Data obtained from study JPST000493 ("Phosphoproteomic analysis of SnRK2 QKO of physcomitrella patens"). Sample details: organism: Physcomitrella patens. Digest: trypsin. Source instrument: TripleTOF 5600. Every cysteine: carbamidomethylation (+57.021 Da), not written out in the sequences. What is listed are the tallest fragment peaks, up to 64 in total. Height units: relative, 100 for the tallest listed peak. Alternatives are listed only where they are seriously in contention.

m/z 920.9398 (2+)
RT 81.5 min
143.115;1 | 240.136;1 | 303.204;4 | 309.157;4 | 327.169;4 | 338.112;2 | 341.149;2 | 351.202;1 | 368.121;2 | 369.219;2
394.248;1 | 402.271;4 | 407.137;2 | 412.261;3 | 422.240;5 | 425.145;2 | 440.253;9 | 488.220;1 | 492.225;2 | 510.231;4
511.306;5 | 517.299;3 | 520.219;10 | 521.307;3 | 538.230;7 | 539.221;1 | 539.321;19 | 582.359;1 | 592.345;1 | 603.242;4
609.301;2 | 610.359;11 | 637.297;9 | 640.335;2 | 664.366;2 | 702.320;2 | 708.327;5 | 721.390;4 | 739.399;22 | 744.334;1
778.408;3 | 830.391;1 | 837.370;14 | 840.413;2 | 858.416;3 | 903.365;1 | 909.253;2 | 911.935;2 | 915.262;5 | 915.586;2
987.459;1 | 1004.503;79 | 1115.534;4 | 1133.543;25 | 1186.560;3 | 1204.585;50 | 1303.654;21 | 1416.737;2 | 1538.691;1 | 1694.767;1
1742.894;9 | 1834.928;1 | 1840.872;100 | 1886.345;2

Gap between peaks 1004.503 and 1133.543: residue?
It works out to 129.040, which fits glutamate (E) (residue mass 129.043).

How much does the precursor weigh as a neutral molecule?
Using (m/z − 1.00728) × 2, the mass is 1839.865 Da.

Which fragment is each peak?
y_3 +GVK at 303.204, y_4 +V at 402.271, y_5 +D at 517.299, y_6 +F at 664.366, y_7 +N at 778.408, y_9 +PE at 1004.503, y_10 +E at 1133.543, y_11 +A at 1204.585, y_12 +V at 1303.654, y_13 +L at 1416.737, b_3 +AVS[Phospho] at 338.112, b_4 +S at 425.145, b_5 +L at 538.230, b_6 +V at 637.297, b_7 +A at 708.327, b_8 +E at 837.370, b_14 at 1538.691, b_16 +GV at 1694.767, y_10-H2O at 1115.534, y_11-H2O at 1186.560, b_3-H3PO4 at 240.136, b_4-H3PO4 at 327.169, b_4-H2O at 407.137, b_5-H3PO4 at 440.253, b_5-H2O at 520.219, b_6-H3PO4 at 539.321, b_7-H3PO4 at 610.359, b_8-H3PO4 at 739.399, a_2 at 143.115, a_5 at 510.231, a_6 at 609.301, parent-H2O 2+ at 911.935, parent at 1840.872, int S[Phospho]SL at 368.121, int PENFD at 603.242

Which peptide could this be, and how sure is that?
AVS[Phospho]SLVAEPENFDVGVK (0.98)

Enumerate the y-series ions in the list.
y3, y4, y5, y6, y7, y9, y10, y11, y12 and y13.

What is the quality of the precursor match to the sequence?
Compared with the calculated m/z (920.9401), the error amounts to -0.3 ppm.

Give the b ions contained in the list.
b3, b4, b5, b6, b7, b8, b14 and b16.

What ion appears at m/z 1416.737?
The m/z 1416.737 peak is y_13, meaning the last 13 residues (LVAEPENFDVGVK), charge 1+.